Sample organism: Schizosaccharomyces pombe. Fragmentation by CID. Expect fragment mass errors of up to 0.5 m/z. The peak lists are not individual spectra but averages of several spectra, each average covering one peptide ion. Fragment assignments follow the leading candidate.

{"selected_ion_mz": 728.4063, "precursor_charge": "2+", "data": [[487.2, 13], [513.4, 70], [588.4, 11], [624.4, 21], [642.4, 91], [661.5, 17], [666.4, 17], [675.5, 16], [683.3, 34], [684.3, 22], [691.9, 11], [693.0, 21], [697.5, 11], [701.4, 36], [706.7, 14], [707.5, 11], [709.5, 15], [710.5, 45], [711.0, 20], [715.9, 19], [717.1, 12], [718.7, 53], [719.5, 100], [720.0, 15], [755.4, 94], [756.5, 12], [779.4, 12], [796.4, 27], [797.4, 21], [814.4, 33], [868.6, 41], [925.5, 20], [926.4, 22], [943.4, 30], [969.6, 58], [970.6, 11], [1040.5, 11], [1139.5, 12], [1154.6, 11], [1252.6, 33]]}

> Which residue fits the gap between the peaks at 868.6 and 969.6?
Gap 101.0: threonine (T), residue mass 101.0.

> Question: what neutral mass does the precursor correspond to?
The neutral mass is 1454.798 Da, from (m/z − 1.00728) × 2.

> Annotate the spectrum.
487.2: b(5)
513.4: y(5)
588.4: b(6)
624.4: y(6)-H2O
642.4: y(6)
683.3: b(7)-H2O
701.4: b(7)
719.5: p-H2O++
755.4: y(7)
756.5: y(7) iso1
796.4: b(8)-H2O
814.4: b(8)
868.6: y(8)
925.5: b(9)-H2O
926.4: b(9)-NH3
943.4: b(9)
969.6: y(9)
970.6: y(9) iso1
1040.5: b(10) or y(10)
1139.5: b(11)
1154.6: y(11)
1252.6: b(12)

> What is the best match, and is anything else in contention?
TAENATLLEPVLGK (prob. 99%)